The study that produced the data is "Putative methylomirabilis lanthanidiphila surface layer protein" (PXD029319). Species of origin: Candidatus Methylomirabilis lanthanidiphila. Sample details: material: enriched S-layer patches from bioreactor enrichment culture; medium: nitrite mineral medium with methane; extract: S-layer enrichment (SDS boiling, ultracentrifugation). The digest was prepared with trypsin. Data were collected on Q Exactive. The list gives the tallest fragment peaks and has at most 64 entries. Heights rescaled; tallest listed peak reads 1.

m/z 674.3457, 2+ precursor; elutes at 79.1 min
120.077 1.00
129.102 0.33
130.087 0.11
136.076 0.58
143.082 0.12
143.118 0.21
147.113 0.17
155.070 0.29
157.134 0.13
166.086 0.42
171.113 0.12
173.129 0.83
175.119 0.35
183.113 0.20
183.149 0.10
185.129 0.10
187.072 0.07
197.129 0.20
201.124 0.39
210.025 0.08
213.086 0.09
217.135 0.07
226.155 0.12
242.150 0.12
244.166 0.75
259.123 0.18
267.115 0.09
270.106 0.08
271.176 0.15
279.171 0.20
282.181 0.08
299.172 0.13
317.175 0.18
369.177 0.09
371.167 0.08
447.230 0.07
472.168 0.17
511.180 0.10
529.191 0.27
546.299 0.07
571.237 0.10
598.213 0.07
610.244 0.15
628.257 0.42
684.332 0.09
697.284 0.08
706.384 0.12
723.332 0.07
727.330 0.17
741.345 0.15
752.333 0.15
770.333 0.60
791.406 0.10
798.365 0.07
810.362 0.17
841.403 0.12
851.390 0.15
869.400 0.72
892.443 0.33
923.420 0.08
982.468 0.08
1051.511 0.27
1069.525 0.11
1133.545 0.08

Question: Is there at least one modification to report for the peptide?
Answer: No, none.

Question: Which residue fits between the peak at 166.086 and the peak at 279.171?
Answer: Gap: 113.085 | Match: leucine or isoleucine (L/I) | Residue mass: 113.084

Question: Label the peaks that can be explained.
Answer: y1 at 166.086, y2 at 279.171, b2 at 143.082, b3 at 242.150, b4 at 299.172, b9 at 770.333, b10 at 869.400, b12 at 1069.525, b10-H2O at 851.390, b12-H2O at 1051.511, a4 at 271.176, a10 at 841.403, internal VGPD at 369.177, internal PDSGD at 472.168, internal PDSGDV at 571.237

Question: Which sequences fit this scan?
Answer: AAVGPDSGDVISIF (very high)

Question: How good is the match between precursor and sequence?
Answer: From the calculated m/z, 674.3432, an error of +3.7 ppm follows.

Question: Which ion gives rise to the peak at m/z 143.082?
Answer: The peak at m/z 143.082 is assigned to b2, which represents the first 2 residues (AA), charge 1+.

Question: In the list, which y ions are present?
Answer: y1 and y2.

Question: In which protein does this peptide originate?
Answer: Uncharacterized protein (MELA_02082, A0A564ZLG0), residues 496 to 509.